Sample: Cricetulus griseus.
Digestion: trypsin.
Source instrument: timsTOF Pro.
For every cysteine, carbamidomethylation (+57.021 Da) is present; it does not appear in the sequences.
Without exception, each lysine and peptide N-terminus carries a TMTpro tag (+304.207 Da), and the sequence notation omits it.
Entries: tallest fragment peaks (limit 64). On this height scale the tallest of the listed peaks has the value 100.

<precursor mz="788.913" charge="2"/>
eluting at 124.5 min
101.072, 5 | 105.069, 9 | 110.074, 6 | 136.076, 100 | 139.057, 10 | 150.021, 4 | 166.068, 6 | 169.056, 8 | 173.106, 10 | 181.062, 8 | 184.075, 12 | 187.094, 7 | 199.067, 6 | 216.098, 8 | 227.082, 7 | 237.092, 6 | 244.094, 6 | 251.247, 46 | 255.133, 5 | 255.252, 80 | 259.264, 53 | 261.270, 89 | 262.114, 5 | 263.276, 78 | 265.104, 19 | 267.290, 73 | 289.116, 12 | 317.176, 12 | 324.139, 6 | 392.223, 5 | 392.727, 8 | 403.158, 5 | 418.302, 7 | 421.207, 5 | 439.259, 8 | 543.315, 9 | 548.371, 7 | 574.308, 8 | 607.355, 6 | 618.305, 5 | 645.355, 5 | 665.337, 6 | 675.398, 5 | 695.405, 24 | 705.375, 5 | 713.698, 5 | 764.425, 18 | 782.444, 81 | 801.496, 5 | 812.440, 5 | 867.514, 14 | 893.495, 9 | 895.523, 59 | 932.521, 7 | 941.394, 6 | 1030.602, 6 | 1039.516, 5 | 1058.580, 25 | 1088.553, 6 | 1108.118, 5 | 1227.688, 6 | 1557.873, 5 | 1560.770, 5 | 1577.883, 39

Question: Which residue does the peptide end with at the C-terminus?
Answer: D (aspartate).

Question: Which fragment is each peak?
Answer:
418.302,b1
695.405,b3
782.444,b4
895.523,b5
1058.580,b6
244.094,y2-18
764.425,b4-18
421.207,int(YIGS)
101.072,Imm-Q
136.076,Imm-Y

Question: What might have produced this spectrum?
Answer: IYNSIYIGSQD
Assignment confidence: 98%

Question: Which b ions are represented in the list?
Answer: b1, b3, b4, b5 and b6.

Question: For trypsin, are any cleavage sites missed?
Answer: Missed sites: 0.

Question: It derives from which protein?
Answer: Splicing factor 3B subunit 1 (Sf3b1, A0A8C2MEL6), residues 1269 to 1279.

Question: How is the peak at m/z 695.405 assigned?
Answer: The ion b3 gives the peak at m/z 695.405; it corresponds to the first 3 residues (IYN), charge 1+.